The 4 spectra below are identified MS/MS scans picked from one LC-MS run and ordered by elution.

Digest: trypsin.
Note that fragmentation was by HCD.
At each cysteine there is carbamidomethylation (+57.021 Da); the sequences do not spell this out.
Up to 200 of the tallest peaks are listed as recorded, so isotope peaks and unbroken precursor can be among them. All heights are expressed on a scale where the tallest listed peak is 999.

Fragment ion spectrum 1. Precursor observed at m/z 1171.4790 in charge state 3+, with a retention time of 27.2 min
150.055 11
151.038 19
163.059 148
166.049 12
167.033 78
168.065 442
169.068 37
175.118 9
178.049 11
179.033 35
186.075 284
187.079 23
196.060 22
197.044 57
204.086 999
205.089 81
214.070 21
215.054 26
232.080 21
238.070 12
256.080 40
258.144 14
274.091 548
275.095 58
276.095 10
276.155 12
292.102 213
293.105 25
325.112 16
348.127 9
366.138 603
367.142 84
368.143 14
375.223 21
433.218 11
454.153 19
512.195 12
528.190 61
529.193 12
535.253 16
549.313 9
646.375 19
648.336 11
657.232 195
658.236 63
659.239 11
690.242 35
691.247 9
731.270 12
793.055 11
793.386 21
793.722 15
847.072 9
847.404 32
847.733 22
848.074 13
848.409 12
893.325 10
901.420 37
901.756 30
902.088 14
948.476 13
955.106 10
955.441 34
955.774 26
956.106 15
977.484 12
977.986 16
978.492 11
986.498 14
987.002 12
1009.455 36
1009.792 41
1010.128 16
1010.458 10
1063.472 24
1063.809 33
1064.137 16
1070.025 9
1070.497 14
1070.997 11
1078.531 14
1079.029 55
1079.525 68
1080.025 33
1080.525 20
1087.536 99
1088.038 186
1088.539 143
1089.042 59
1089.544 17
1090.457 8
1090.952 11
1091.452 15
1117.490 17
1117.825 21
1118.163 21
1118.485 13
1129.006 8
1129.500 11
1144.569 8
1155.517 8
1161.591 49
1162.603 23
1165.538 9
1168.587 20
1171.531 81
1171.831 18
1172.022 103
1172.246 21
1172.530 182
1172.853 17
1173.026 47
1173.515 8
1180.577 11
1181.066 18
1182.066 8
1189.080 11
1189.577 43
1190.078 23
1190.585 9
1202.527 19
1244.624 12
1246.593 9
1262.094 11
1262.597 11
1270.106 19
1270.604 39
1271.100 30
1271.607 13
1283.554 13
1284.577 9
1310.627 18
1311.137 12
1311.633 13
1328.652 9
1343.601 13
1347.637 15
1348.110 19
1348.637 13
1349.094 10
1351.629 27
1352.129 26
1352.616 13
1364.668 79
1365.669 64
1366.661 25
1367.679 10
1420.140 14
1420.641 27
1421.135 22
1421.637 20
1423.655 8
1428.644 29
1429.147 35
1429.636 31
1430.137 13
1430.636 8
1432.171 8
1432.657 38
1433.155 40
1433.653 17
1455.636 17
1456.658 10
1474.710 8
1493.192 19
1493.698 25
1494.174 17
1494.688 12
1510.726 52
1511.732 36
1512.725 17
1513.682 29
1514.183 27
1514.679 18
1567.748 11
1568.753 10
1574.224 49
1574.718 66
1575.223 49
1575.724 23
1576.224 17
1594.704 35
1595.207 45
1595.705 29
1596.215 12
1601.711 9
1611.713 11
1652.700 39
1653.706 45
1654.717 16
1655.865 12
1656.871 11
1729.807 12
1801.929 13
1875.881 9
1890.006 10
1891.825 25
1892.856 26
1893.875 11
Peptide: N[Glycan:HexNAc4Hex5Fuc1NeuAc2]VTAQICIDK [very likely]
Molecular formula: C138H230N20O82S | Calculated monoisotopic mass: 3511.4163 Da | Residues whose order the peaks leave open: N1-V2, T3-Q5, I8-K10
Interpreted peaks: 168.065 is oxonium HexNAc-2H2O, 169.068 is oxonium HexNAc-2H2O M+1, 186.075 is oxonium HexNAc-H2O, 187.079 is oxonium HexNAc-H2O M+1, 204.086 is oxonium HexNAc, 205.089 is oxonium HexNAc M+1, 274.091 is oxonium NeuAc-H2O, 275.095 is oxonium NeuAc-H2O M+1, 276.095 is oxonium NeuAc-H2O M+2, 292.102 is oxonium NeuAc, 293.105 is oxonium NeuAc M+1, 366.138 is oxonium HexHexNAc, 367.142 is oxonium HexHexNAc M+1, 368.143 is oxonium HexHexNAc M+2, 375.223 is y3, 512.195 is oxonium HexHexNAcFuc, 528.190 is oxonium Hex2HexNAc, 529.193 is oxonium Hex2HexNAc M+1, 535.253 is y4, 648.336 is y5, 657.232 is oxonium HexHexNAcNeuAc, 658.236 is oxonium HexHexNAcNeuAc M+1, 659.239 is oxonium HexHexNAcNeuAc M+2, 948.476 is y8, 1161.591 is Y0, 1162.603 is Y0 M+1, 1364.668 is Y1, 1365.669 is Y1 M+1, 1510.726 is Y1+Fuc, 1511.732 is Y1+Fuc M+1, 1512.725 is Y1+Fuc M+2, 1567.748 is Y2, 1568.753 is Y2 M+1, 1729.807 is Y3, 1891.825 is Y4

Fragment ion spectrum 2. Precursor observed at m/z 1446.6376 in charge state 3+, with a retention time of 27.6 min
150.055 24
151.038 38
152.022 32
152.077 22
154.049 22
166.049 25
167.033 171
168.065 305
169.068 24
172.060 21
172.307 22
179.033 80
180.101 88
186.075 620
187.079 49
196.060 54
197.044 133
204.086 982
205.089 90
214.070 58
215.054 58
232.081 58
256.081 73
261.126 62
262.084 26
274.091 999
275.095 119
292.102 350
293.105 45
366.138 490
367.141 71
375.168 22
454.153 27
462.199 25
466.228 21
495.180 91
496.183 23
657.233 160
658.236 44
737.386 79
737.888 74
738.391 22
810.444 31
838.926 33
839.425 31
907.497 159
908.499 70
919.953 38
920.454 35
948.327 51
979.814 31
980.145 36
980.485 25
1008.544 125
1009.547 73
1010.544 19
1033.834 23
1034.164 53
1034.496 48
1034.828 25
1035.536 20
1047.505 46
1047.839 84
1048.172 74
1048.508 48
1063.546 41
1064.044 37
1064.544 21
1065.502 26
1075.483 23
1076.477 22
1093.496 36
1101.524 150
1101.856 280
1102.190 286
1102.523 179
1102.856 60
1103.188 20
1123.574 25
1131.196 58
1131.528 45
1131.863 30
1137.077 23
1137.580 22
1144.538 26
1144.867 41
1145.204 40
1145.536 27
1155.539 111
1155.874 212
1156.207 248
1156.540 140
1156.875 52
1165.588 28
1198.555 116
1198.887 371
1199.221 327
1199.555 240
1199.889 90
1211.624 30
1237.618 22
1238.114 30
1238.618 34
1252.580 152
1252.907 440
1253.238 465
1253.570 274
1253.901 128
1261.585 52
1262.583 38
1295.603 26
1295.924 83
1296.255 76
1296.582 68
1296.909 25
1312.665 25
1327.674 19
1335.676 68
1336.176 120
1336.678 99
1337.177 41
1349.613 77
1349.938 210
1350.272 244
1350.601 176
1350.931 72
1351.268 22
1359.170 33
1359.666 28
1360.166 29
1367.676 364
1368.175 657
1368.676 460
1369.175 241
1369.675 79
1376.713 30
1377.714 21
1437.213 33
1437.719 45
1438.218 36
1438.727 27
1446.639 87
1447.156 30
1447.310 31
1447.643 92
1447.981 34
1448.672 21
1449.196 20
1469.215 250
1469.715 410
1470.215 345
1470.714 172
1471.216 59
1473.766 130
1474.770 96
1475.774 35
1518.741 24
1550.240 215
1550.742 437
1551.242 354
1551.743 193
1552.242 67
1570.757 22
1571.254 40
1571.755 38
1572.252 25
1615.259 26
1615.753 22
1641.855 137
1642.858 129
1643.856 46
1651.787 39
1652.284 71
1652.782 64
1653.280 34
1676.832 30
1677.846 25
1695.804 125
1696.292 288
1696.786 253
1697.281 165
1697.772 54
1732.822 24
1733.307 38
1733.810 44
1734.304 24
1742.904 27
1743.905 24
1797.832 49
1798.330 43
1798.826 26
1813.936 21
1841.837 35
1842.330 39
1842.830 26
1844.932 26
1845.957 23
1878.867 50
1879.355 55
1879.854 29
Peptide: IM[Oxidation]NSFGPSAATPAPPGVDTPPPSRPEK with O-linked sugar of composition HexNAc2Hex2NeuAc3 (+1603.551 Da) (unlocalised) [very likely]
Interpreted peaks: 168.065 is oxonium HexNAc-2H2O, 169.068 is oxonium HexNAc-2H2O M+1, 186.075 is oxonium HexNAc-H2O, 187.079 is oxonium HexNAc-H2O M+1, 204.086 is oxonium HexNAc, 205.089 is oxonium HexNAc M+1, 261.126 is b2, 262.084 is int. M[Oxidation]N, 274.091 is oxonium NeuAc-H2O, 275.095 is oxonium NeuAc-H2O M+1, 292.102 is oxonium NeuAc, 293.105 is oxonium NeuAc M+1, 366.138 is oxonium HexHexNAc, 367.141 is oxonium HexHexNAc M+1, 375.168 is b3, 462.199 is b4, 466.228 is int. PPGVD, 496.183 is int. M[Oxidation]NSF, 657.233 is oxonium HexHexNAcNeuAc, 658.236 is oxonium HexHexNAcNeuAc M+1, 737.386 is y14^2, 737.888 is y14^2 M+1, 738.391 is y14^2 M+2, 810.444 is y7, 907.497 is y8, 908.499 is y8 M+1, 979.814 is Y1^3, 980.145 is Y1^3 M+1, 980.485 is Y1^3 M+2, 1008.544 is y9, 1009.547 is y9 M+1, 1010.544 is y9 M+2, 1063.546 is y22^2, 1064.044 is y22^2 M+1, 1064.544 is y22^2 M+2, 1065.502 is a11, 1075.483 is b11-H2O, 1076.477 is b11-H2O M+1, 1093.496 is b11, 1123.574 is y10, 1137.077 is y23^2, 1137.580 is y23^2 M+1, 1237.618 is y25^2, 1238.114 is y25^2 M+1, 1238.618 is y25^2 M+2, 1261.585 is b13, 1262.583 is b13 M+1, 1367.676 is Y0^2, 1368.175 is Y0^2 M+1, 1368.676 is Y0^2 M+2, 1369.175 is Y0^2 M+3, 1376.713 is y13, 1377.714 is y13 M+1, 1446.639 is precursor^3, 1469.215 is Y1^2, 1469.715 is Y1^2 M+1, 1470.215 is Y1^2 M+2, 1470.714 is Y1^2 M+3, 1473.766 is y14, 1474.770 is y14 M+1, 1475.774 is y14 M+2, 1641.855 is y16, 1642.858 is y16 M+1, 1643.856 is y16 M+2, 1742.904 is y17, 1743.905 is y17 M+1, 1813.936 is y18

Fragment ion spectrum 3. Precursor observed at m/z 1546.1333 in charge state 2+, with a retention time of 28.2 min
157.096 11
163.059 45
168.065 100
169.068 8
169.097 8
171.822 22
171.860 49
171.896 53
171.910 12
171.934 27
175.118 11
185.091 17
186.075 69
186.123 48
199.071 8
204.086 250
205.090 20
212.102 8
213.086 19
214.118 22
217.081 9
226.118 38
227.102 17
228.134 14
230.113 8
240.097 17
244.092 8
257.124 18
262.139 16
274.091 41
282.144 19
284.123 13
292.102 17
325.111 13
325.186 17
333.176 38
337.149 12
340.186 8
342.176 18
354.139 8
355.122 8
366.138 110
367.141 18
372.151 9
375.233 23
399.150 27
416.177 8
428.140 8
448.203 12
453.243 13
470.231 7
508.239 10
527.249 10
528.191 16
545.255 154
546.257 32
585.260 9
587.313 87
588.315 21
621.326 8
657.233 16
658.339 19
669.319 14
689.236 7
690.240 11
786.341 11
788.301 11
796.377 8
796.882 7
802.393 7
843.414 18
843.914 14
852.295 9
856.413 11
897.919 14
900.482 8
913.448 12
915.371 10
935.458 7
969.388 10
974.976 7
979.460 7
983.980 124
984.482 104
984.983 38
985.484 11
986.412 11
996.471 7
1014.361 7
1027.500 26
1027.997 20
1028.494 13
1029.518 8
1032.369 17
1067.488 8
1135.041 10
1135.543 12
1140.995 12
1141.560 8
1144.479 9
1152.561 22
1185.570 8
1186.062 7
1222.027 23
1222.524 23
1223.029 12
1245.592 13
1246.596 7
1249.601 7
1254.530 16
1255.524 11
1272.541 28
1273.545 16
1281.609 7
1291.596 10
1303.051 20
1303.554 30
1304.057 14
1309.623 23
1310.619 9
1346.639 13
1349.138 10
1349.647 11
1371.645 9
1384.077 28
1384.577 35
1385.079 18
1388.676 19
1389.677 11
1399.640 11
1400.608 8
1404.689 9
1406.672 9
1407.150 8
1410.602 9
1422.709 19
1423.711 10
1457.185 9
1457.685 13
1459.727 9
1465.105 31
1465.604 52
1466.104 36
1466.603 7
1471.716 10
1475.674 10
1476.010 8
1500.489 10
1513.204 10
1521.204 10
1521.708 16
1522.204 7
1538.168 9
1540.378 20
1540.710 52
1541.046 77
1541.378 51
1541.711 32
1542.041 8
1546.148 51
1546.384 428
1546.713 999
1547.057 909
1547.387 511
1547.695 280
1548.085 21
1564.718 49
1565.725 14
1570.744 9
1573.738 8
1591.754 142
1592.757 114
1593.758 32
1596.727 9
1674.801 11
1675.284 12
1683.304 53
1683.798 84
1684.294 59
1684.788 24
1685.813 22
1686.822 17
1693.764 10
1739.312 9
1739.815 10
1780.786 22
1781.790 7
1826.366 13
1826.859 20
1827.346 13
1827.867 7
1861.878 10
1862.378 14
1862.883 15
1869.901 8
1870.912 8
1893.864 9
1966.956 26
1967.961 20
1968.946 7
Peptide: LNFTGPGDPDSIR, glycosylated (about 1703 Da of glycan, composition uncertain) [very likely]
Interpreted peaks: 168.065 is oxonium HexNAc-2H2O, 169.068 is oxonium HexNAc-2H2O M+1, 175.118 is y1, 186.075 is oxonium HexNAc-H2O, 204.086 is oxonium HexNAc, 205.090 is oxonium HexNAc M+1, 212.102 is int. GPG, 228.134 is b2, 366.138 is oxonium HexHexNAc, 367.141 is oxonium HexHexNAc M+1, 375.233 is y3, 528.191 is oxonium Hex2HexNAc, 587.313 is y5, 588.315 is y5 M+1, 856.413 is y8, 897.919 is Y2^2, 1140.995 is Y5^2, 1388.676 is Y0, 1389.677 is Y0 M+1, 1591.754 is Y1, 1592.757 is Y1 M+1, 1593.758 is Y1 M+2

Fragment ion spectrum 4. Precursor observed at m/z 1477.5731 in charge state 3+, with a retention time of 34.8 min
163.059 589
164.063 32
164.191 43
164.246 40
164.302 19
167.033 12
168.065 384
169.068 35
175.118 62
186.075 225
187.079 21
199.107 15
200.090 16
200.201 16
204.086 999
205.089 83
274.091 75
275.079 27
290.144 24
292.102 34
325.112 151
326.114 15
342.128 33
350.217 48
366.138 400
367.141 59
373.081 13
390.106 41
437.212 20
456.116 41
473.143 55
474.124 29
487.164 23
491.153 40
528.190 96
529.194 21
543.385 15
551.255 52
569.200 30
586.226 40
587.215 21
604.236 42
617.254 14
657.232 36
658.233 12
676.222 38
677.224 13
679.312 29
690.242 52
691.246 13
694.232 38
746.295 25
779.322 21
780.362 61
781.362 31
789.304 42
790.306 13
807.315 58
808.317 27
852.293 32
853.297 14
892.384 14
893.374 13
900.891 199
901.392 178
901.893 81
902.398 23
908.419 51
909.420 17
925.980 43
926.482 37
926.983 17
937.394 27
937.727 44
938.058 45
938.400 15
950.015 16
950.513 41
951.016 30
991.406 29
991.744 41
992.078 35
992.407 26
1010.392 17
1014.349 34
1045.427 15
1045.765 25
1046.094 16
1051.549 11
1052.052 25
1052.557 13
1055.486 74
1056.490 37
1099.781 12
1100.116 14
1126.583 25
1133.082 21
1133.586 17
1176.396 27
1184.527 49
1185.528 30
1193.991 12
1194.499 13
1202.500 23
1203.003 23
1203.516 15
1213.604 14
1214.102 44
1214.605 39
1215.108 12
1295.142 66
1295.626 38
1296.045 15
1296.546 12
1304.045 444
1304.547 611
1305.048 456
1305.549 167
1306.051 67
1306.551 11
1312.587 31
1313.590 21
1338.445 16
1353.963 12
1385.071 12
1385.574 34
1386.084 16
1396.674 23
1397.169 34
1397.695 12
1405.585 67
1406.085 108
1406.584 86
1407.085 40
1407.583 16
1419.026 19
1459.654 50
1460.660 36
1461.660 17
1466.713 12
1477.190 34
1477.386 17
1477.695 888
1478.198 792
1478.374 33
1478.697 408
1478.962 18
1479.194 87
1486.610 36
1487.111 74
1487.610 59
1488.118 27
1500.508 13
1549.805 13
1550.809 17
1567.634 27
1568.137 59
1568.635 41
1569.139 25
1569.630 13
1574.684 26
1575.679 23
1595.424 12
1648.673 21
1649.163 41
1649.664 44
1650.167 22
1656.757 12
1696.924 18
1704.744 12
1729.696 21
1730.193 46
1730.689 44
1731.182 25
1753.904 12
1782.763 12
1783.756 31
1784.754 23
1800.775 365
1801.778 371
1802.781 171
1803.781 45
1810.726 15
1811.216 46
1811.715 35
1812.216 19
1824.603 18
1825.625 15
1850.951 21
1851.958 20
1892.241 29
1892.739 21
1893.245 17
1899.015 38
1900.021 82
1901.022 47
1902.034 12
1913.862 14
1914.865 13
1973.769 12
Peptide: CNDTIPEDFQEFQTQNFDR plus an N-glycan near 2027 Da; its composition is open [very likely]
Interpreted peaks: 168.065 is oxonium HexNAc-2H2O, 169.068 is oxonium HexNAc-2H2O M+1, 175.118 is y1, 186.075 is oxonium HexNAc-H2O, 187.079 is oxonium HexNAc-H2O M+1, 204.086 is oxonium HexNAc, 205.089 is oxonium HexNAc M+1, 275.079 is b2, 290.144 is y2, 342.128 is int. PED, 366.138 is oxonium HexHexNAc, 367.141 is oxonium HexHexNAc M+1, 373.081 is b3-NH3, 390.106 is b3, 437.212 is y3, 473.143 is b4-H2O, 474.124 is b4-NH3, 491.153 is b4, 528.190 is oxonium Hex2HexNAc, 529.194 is oxonium Hex2HexNAc M+1, 551.255 is y4, 586.226 is b5-H2O, 587.215 is b5-NH3, 604.236 is b5, 617.254 is int. PEDFQ, 679.312 is y5, 746.295 is int. PEDFQE, 780.362 is y6, 781.362 is y6 M+1, 892.384 is y14-NH3^2, 900.891 is y14^2, 901.392 is y14^2 M+1, 901.893 is y14^2 M+2, 902.398 is y14^2 M+3, 908.419 is y7, 909.420 is y7 M+1, 937.394 is Y2^3, 937.727 is Y2^3 M+1, 938.058 is Y2^3 M+2, 938.400 is Y2^3 M+3, 991.406 is Y3^3, 991.744 is Y3^3 M+1, 992.078 is Y3^3 M+2, 992.407 is Y3^3 M+3, 1045.427 is Y4^3, 1045.765 is Y4^3 M+1, 1046.094 is Y4^3 M+2, 1055.486 is y8, 1056.490 is y8 M+1, 1184.527 is y9, 1185.528 is y9 M+1, 1304.045 is Y1^2, 1304.547 is Y1^2 M+1, 1305.048 is Y1^2 M+2, 1305.549 is Y1^2 M+3, 1312.587 is y10, 1313.590 is y10 M+1, 1405.585 is Y2^2, 1406.085 is Y2^2 M+1, 1406.584 is Y2^2 M+2, 1407.085 is Y2^2 M+3, 1459.654 is y11, 1460.660 is y11 M+1, 1461.660 is y11 M+2, 1486.610 is Y3^2, 1487.111 is Y3^2 M+1, 1487.610 is Y3^2 M+2, 1488.118 is Y3^2 M+3, 1567.634 is Y4^2, 1568.137 is Y4^2 M+1, 1568.635 is Y4^2 M+2, 1569.139 is Y4^2 M+3, 1574.684 is y12, 1575.679 is y12 M+1, 1648.673 is Y5^2, 1649.163 is Y5^2 M+1, 1649.664 is Y5^2 M+2, 1650.167 is Y5^2 M+3, 1782.763 is y14-H2O, 1783.756 is y14-NH3, 1784.754 is y14-NH3 M+1, 1800.775 is y14, 1801.778 is y14 M+1, 1802.781 is y14 M+2, 1803.781 is y14 M+3, 1913.862 is y15, 1914.865 is y15 M+1